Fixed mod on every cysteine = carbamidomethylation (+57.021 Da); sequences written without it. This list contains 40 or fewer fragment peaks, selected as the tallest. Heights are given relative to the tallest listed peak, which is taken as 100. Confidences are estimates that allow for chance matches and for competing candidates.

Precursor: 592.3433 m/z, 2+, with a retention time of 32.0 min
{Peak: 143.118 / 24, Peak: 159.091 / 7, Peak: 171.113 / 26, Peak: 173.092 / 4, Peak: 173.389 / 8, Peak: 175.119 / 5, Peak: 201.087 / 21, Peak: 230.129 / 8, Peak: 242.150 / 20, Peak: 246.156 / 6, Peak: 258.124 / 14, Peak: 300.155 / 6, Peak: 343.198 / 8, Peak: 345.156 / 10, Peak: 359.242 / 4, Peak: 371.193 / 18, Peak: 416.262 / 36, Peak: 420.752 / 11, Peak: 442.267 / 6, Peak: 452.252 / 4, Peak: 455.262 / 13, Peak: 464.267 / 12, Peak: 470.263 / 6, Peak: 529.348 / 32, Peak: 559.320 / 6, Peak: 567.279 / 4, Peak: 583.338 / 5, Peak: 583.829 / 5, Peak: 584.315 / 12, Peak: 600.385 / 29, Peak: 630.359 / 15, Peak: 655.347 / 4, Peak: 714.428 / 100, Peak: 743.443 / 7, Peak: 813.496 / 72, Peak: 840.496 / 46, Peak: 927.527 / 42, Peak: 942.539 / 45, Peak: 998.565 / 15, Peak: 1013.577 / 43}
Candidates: {"GLAQ[+0.9840]VNALGLAR": "high, 99%"}
Chemical formula: C51H90N16O16 | Calculated monoisotopic mass: 1182.6721 Da | Intensity explained: 70% | Protein: Lipoprotein (FEAC_01830, A0A0D8FYD6) | Protein's organism: Ferrimicrobium acidiphilum | Measured neutral mass: 1182.672 Da | Residues the ladder does not order: G1-L2
Annotation: 175.119 is y1 +R, 246.156 is y2 +A, 359.242 is y3 +L, 416.262 is y4 +G, 529.348 is y5 +L, 600.385 is y6 +A, 714.428 is y7 +N, 813.496 is y8 +V, 942.539 is y9 +Q[+0.9840], 1013.577 is y10 +A, 171.113 is b2 +GL, 242.150 is b3 +A, 371.193 is b4 +Q[+0.9840], 470.263 is b5 +V, 655.347 is b7 +NA, 452.252 is b5-H2O, 567.279 is b6-NH3, 143.118 is a2, 343.198 is a4, 442.267 is a5, 583.338 is p-H2O 2+, 583.829 is p-NH3 2+, 173.092 is int. AQ[+0.9840]-CO, 201.087 is int. AQ[+0.9840], 300.155 is int. AQ[+0.9840]V

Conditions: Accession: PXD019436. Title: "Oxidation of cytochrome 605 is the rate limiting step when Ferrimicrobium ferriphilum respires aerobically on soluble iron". Taxon: Ferrimicrobium acidiphilum DSM 19497. Digestion protease: trypsin. Instrument used: Orbitrap Fusion. Fragmentation used: HCD.